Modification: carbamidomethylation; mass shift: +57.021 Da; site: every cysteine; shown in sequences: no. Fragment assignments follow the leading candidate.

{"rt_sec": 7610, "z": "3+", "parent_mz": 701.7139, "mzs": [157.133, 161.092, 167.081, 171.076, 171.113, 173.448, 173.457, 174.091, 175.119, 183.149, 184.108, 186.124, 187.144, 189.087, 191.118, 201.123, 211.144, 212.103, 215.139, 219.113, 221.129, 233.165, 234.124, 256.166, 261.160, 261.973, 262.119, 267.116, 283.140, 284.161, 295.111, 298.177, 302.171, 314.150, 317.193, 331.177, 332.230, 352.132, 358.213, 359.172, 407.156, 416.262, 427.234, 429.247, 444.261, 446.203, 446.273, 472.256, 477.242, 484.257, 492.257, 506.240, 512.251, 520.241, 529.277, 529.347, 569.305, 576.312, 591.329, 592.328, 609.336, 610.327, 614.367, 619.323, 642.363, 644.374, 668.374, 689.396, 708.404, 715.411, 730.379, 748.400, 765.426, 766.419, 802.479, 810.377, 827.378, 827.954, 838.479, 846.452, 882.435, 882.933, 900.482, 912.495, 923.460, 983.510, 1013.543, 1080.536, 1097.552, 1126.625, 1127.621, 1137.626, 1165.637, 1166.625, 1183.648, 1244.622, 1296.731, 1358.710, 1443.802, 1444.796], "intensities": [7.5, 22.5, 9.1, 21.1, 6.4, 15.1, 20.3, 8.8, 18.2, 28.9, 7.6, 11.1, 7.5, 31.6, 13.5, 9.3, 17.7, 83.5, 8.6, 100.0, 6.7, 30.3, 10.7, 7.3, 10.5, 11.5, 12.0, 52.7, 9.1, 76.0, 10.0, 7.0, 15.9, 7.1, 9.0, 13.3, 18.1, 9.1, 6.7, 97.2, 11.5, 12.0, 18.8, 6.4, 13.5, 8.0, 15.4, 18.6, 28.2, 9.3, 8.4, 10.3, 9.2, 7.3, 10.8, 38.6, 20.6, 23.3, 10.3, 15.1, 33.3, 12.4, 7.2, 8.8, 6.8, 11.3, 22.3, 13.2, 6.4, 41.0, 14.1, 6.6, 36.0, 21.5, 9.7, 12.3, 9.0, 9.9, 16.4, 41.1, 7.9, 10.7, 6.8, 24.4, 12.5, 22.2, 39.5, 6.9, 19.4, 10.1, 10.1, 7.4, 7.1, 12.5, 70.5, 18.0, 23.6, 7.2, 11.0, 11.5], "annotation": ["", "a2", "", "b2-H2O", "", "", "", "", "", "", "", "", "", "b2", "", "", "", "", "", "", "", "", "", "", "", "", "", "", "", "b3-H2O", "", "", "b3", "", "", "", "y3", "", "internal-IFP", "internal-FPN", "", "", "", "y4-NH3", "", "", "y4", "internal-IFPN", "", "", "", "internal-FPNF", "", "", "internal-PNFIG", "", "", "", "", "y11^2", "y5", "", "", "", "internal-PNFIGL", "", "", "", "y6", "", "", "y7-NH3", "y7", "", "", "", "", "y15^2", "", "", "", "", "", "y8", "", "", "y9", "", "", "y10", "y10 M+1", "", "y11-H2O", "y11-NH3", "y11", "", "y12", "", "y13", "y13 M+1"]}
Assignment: STIFPNFIGLTFGVYNGKK, probability 99%
Modified residues: none; Elemental formula: C101H151N23O26; Calculated mass: 2102.1201 Da; Matched intensity: 37%; Backbone bonds with an ion: 14 of 18; Protein: Small ribosomal subunit protein uS19 (rpsS, Q8RIF9); Residues: 39-57
Likely co-fragmented peptide: YMGYKPSPLSGFDLFNHMADIVAAR (4+, m/z 700.85): 175.119 = y1 | 295.111 = b2 | 317.193 = y3 | 352.132 = b3 | 416.262 = y4 | 529.347 = y5 | 644.374 = y6 | 715.411 = y7 | 827.378 = b7 | 846.452 = y8 | 983.510 = y9 | 1097.552 = y10 | 1244.622 = y11

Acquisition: Taxon: Fusobacterium nucleatum subsp. nucleatum ATCC 23726. The peptides come from proteins digested with trypsin. Fragmentation was carried out by HCD, with Orbitrap Fusion as the instrument.